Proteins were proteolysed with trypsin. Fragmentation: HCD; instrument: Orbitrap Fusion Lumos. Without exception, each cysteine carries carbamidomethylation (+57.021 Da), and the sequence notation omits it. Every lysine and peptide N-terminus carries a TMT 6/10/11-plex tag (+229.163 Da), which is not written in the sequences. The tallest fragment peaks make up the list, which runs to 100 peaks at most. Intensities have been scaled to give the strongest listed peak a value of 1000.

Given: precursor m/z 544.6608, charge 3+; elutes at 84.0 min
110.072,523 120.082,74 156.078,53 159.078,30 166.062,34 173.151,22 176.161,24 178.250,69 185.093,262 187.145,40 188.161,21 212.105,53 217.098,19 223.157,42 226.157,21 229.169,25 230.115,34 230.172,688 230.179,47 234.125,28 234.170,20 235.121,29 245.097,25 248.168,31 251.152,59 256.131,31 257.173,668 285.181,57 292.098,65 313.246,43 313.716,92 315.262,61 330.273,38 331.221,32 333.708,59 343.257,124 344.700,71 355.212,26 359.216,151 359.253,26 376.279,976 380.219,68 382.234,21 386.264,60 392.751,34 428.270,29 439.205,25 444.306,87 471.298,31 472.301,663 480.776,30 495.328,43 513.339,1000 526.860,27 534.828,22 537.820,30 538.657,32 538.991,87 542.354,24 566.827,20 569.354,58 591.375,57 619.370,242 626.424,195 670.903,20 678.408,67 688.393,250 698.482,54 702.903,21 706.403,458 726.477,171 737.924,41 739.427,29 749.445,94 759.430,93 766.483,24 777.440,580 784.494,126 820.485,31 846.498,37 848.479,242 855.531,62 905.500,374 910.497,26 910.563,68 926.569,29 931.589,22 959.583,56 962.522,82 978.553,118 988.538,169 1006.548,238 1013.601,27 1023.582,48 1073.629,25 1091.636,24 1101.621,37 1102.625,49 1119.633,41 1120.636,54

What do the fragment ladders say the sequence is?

Precursor at m/z 544.6608 and 3+, hence neutral mass 1630.961 Da.

Reading the y ions from the C-terminus, with water plus a proton (19.018) as the start:
y1 376.279: +357.261 = K(+229.16)
y2 513.339: +137.060 = H
y3 626.424: +113.085 = L/I
y5 784.494: +158.070 = possibly A + S, or G + T
y6 855.531: +71.037 = A
y7 926.569: +71.038 = A
y8 1013.601: +87.032 = S
The gap from the last y ion to the whole peptide (MH+) is 618.37, which corresponds to a gap (residues unknown)

For the b series, read from the N-terminus and start from a proton (1.007):
b1 343.257: +342.250 = L/I with the terminal +229.16
b2 472.301: +129.044 = E
b3 619.370: +147.069 = F
b4 706.403: +87.033 = S
b5 777.440: +71.037 = A
b6 848.479: +71.039 = A
b7 905.500: +57.021 = G
b8 1006.548: +101.048 = T
b9 1119.633: +113.085 = L/I
Step from the last b ion to MH+ less water: 494.32 = possibly H + K(+229.16)

Peptide: LEFSAAGTLHK | calculated mass: 1630.945 Da. The ladders do not distinguish L from I.

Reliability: 0.99
Fragment matches: 110.072: imm. H, 120.082: imm. F, 159.078: int SA, 212.105: int SAA-H2O, 223.157: int LH-CO, 230.115: int SAA, 230.172: whole tag, 251.152: int LH, 257.173: y2++, 313.716: y3++, 315.262: a1, 343.257: b1, 359.253: y1-NH3, 376.279: y1, 392.751: y5++, 428.270: y6++, 444.306: a2, 472.301: b2, 495.328: y2-H2O, 513.339: y2, 538.657: precursor-H2O+++, 591.375: a3, 619.370: b3, 626.424: y3, 678.408: a4, 688.393: b4-H2O, 706.403: b4, 749.445: a5, 759.430: b5-H2O, 766.483: y5-H2O, 777.440: b5, 784.494: y5, 820.485: a6, 848.479: b6, 855.531: y6, 905.500: b7, 926.569: y7, 978.553: a8, 988.538: b8-H2O, 1006.548: b8, 1013.601: y8, 1091.636: a9, 1101.621: b9-H2O, 1102.625: b9-H2O isotope, 1119.633: b9, 1120.636: b9 isotope